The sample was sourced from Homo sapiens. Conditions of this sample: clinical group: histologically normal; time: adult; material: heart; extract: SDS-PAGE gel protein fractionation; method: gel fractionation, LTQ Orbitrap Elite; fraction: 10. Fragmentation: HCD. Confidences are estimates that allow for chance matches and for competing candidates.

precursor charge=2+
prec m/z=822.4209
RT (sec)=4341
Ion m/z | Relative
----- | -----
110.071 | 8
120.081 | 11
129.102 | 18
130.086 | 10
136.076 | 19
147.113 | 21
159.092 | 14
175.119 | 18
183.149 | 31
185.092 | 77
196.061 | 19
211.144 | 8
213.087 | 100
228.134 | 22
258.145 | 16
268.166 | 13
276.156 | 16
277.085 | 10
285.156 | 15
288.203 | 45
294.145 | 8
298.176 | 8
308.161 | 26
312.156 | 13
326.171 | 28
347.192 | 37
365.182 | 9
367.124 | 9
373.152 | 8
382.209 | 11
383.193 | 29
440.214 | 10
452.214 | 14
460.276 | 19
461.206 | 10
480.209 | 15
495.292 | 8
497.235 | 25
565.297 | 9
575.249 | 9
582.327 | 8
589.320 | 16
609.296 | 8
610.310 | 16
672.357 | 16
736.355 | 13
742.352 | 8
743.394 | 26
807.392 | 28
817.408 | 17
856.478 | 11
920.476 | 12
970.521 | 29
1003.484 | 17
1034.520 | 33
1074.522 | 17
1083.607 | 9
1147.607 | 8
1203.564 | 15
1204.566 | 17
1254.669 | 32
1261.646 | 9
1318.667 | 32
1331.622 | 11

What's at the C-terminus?
Lysine, written K.

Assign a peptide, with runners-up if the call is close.
DPIGNINLAM[Oxidation]EIAEK [confident]

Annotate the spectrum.
y1 +K: 147.113
y2 +E: 276.156
y3 +A: 347.192
y4 +I: 460.276
y5 +E: 589.320
y6 +M[Oxidation]: 736.355
y7 +A: 807.392
y8 +L: 920.476
y9 +N: 1034.520
y10 +I: 1147.607
y11 +N: 1261.646
y12 +G: 1318.667
b2 +DP: 213.087
b3 +I: 326.171
b4 +G: 383.193
b5 +N: 497.235
y1-H2O: 129.102
y1-NH3: 130.086
y2-H2O: 258.145
y6-CH4SO: 672.357
y7-CH4SO: 743.394
y8-CH4SO: 856.478
y9-CH4SO: 970.521
y10-CH4SO: 1083.607
y10-H2O²⁺: 565.297
y12-CH4SO: 1254.669
b3-H2O: 308.161
b4-H2O: 365.182
b5-NH3: 480.209
a2: 185.092
a3: 298.176
internal PI-CO: 183.149
internal PI: 211.144
internal NI: 228.134
internal PIG: 268.166
internal M[Oxidation]E: 277.085
internal IGN: 285.156
internal PIGN: 382.209
internal LAM[Oxidation]E: 461.206
internal PIGNI: 495.292

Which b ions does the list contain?
b2, b3, b4 and b5.

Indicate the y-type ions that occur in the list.
y1, y2, y3, y4, y5, y6, y7, y8, y9, y10, y11 and y12.